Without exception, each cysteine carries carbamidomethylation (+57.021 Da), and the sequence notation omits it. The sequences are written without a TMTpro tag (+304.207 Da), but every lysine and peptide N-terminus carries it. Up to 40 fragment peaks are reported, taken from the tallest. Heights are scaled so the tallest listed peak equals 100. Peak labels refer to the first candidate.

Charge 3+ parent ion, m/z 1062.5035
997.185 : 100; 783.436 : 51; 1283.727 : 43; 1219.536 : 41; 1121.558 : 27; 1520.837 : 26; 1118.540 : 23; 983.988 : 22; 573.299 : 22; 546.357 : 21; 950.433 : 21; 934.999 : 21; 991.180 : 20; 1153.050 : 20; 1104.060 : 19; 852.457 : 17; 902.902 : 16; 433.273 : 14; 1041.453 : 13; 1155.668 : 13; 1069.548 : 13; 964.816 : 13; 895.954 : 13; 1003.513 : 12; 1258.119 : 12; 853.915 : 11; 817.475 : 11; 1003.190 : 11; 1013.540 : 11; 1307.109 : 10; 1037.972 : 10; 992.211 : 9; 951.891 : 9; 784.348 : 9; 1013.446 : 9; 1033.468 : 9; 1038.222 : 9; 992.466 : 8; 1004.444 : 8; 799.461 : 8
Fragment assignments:
783.436,y7
1283.727,b9
1219.536,y11
1121.558,y11-H3PO4
1520.837,b12-H3PO4
1118.540,b18(2+)
983.988,b15(2+)
573.299,y5
546.357,b2
950.433,y8
934.999,b15-H3PO4(2+)
1153.050,b19-H3PO4(2+)
852.457,y8-H3PO4
902.902,y17-H3PO4(2+)
433.273,b1
1155.668,b8
1069.548,b18-H3PO4(2+)
1258.119,b21-H3PO4(2+)
817.475,b5
1307.109,b21(2+)
951.891,y17(2+)
784.348,y14(2+)
799.461,b5-H2O
Interpretation: QIPSSPLQQPAS(ph)PNHPGDS(ph)PLPTEAR (probable, 90%)
Modifications: phosphorylation on S12 and phosphorylation on S19 | Formula: C125[13C]7H212N36[15N]2O49P2 | Mass error: -0.9 ppm | Share of listed intensity explained: 62% | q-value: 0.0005 | Protein's organism: Mus musculus

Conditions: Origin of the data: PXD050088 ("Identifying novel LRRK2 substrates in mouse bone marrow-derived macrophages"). Biological source: Mus musculus. Recorded for this sample: material: bone marrow-derived macrophages. Digestion enzyme: trypsin. The spectra come from Orbitrap Eclipse, and fragmentation was by CID.